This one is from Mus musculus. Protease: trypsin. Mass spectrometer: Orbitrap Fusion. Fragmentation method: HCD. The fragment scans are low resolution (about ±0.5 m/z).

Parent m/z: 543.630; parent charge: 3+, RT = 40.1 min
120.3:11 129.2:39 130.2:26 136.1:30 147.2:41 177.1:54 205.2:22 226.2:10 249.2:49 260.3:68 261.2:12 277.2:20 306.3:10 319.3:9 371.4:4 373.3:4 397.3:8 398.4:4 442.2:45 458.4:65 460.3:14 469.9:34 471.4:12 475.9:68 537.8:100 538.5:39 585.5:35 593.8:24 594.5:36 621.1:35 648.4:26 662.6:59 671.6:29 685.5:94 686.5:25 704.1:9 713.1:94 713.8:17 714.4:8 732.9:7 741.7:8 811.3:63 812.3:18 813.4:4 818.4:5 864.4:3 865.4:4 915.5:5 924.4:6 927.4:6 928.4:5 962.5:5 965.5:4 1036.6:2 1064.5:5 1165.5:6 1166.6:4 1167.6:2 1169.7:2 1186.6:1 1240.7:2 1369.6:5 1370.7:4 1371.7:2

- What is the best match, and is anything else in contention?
  GFTHTLRQLDAEIK (99%)

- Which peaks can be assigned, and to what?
  - 537.8: precursor-H2O^3+
- 713.1: y12^2+
- 685.5: b12^2+
- 475.9: y12^3+
- 260.3: y2
- 662.6: y11^2+
- 177.1: a2
- 442.2: y11^3+
- 147.2: y1
- 129.2: y1-H2O
- 621.1: b11^2+
- 585.5: b10^2+
- 671.6: y6-NH3
- 593.8: y10^2+
- 205.2: b2
- 460.3: y4
- 471.4: b8^2+
- 120.3: imm F
- 306.3: b3
- 704.1: y12-H2O^2+
- 319.3: y8-H2O^3+ or y8-NH3^3+
- 732.9: b13-H2O^2+
- 1369.6: b12
- 371.4: y3-H2O
- 1370.7: b12 M+1
- 1240.7: b11
- 1036.6: b9-H2O
- 1169.7: b10
- 1186.6: y10

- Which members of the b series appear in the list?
  b2, b3, b8, b10, b11 and b12.

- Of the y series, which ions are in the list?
  y1, y2, y4, y10, y11 and y12.

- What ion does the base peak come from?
  You are looking at precursor-H2O^3+ at m/z 537.8, which corresponds to the whole peptide after loss of water.